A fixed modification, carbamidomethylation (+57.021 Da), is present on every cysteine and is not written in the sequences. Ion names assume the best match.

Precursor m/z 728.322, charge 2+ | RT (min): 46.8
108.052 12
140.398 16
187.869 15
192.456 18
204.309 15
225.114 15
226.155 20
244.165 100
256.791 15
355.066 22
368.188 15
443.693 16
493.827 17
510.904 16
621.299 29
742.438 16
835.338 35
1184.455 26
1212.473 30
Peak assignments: {"244.17": "y2+ +PK", "835.34": "y7+", "621.30": "b5+", "1212.47": "b10+", "226.16": "y2-H2O+"}
Best candidate: YRDSVPSSCCPK - 60%

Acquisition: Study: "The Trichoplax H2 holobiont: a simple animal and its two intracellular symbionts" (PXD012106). Sample species: Trichoplax sp. H2. Conditions of this sample: material: whole animals. Enzyme: trypsin. Peptides were fragmented with HCD and the spectra were recorded on Q Exactive.